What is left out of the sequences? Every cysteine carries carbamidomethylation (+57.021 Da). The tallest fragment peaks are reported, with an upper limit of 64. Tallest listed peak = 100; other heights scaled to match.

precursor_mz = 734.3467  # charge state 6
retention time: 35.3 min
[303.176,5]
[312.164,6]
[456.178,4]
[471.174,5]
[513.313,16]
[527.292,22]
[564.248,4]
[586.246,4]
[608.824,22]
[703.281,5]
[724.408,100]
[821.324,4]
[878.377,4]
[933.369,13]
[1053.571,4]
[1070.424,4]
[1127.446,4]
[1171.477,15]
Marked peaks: 303.176 [y2]; 456.178 [int YEY]; 471.174 [int PEED]; 513.313 [y4]; 527.292 [y10++]; 586.246 [b10++]; 608.824 [y11++]; 703.281 [b6]; 724.408 [y6]; 821.324 [b14++]; 933.369 [b8]; 1053.571 [y10]; 1070.424 [b9]; 1171.477 [b10]
Putative peptide: AAERCDTEHTPEEDLFTSKYEYVGENLYGGSKPNPLQR
Confidence: 90%
Molecular formula: C190H286N52O67S
Monoisotopic mass: 4400.0292 Da
Intensity explained: 93%
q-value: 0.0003
From protein: Cysteine-rich venom protein (A0A646QGS6)
Observed mass: 4400.037 Da

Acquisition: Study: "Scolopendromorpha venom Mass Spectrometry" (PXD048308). The sample: organism: Hemiscolopendra marginata; material: whole venom; extract: tryptic digest with spiked E. coli protein standards. Digestion of the proteins employed trypsin. Mass spectrometer used: Q Exactive HF.